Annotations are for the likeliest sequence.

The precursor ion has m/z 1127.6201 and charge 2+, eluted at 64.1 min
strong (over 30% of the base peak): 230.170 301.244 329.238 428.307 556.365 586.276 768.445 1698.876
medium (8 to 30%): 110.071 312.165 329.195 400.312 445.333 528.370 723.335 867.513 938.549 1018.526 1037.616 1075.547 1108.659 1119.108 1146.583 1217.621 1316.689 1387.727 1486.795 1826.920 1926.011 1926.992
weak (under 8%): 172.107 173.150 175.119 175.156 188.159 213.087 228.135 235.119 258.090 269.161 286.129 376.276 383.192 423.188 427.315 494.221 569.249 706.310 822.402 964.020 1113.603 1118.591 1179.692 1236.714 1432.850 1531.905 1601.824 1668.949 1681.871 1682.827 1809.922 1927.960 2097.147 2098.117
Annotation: 110.07 imm(H); 175.12 y1; 213.09 internal PD; 228.14 internal VQ; 230.17 cleaved tag; 235.12 internal HP; 258.09 internal PC(cam); 301.24 a1; 312.17 y3-NH3; 329.20 y3; 329.24 b1; 383.19 internal PDVA; 400.31 a2; 428.31 b2; 494.22 internal VHPC(cam); 528.37 a3; 556.37 b3; 569.25 y5-NH3; 586.28 y5; 706.31 y6-NH3; 723.34 y6; 768.45 b5; 822.40 y7; 867.51 b6; 938.55 b7; 1018.53 y9; 1037.62 b8; 1075.55 y10; 1108.66 b9; 1119.11 precursor-NH3 2+; 1146.58 y11; 1179.69 b10; 1217.62 y12; 1236.71 b11; 1316.69 y13; 1387.73 y14; 1486.80 y15; 1531.91 b14; 1601.82 y16; 1668.95 b15; 1698.88 y17; 1826.92 y18
Ranked matches:
1. (tmt)-VVQPDVAVAAGPVVHPC(cam)PGR (confident)
Modifications: a TMT 6/10/11-plex tag on the N-terminus and carbamidomethylation on C17; Chemical formula: C97[13C]4H165N28[15N]O27S; Monoisotopic mass: 2253.2255 Da; Explained intensity: 88%; Cleavages seen: 16 of 19; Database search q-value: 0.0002; Source protein: Alpha-2-HS-glycoprotein (AHSG, A0A8C0P2U0); Residues: 340-359; Taxon: Canis lupus; Measured neutral mass: 2253.226 Da; Order not fixed by the main ion series: P12-V13, P16-C17, P18-G19

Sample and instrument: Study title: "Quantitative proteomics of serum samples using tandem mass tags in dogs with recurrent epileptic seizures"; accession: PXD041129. The specimen is from Canis lupus. Experimental condition: material: serum. Digestion was done with trypsin. The instrument used was Q Exactive.